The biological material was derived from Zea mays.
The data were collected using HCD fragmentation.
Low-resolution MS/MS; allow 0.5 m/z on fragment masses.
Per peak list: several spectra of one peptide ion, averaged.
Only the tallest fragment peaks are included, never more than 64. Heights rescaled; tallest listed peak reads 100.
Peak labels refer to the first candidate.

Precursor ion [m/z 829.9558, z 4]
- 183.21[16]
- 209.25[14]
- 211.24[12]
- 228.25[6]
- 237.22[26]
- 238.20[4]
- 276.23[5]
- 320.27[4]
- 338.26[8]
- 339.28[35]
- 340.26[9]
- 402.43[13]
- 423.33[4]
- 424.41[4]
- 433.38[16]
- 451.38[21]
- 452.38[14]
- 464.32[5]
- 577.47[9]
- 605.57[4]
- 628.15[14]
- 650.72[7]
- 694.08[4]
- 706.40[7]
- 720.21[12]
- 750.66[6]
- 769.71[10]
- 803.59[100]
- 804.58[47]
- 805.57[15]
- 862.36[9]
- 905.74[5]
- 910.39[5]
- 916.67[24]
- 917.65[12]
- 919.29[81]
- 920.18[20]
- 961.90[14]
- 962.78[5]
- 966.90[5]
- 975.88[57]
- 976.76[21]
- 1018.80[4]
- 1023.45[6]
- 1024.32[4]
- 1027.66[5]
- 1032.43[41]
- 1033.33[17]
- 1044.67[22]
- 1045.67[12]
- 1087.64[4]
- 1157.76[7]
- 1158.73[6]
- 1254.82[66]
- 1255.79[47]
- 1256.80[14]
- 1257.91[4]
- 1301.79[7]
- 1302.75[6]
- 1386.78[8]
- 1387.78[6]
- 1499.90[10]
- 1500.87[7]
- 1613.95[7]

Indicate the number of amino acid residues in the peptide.
Residue count: 32.

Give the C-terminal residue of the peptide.
Arginine, R.

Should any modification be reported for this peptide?
No reportable modification.

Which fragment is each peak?
803.59 y7+; 919.29 b19++; 1254.82 y11+; 975.88 b20++; 804.58 y7+ M+1; 1255.79 y11+ M+1; 1032.43 b21++; 237.22 b2+; 916.67 y8+; 1044.67 y9+; 451.38 b4+; 433.38 b4-H2O+; 628.15 y11++; 209.25 a2+; 402.43 y7++; 917.65 y8+ M+1; 720.21 b14++; 1045.67 y9+ M+1; 769.71 b15++; 862.36 b18++; 577.47 y5+; 338.26 b3+; 1301.79 b13+; 706.40 y6+; 1157.76 y10+; 1158.73 y10+ M+1; 1302.75 b13+ M+1; 464.32 y4+; 605.57 b6+; 423.33 a4+; 320.27 b3-H2O+

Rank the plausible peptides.
HVTLPGPADTVNVHVAGGNILPLQLPELTTSR [0.99]

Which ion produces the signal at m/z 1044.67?
The ion at m/z 1044.67 is y9+, corresponding to the last 9 residues (QLPELTTSR), charge 1+.

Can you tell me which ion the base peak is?
The signal at m/z 803.59 corresponds to y7+, namely the last 7 residues (PELTTSR), charge 1+.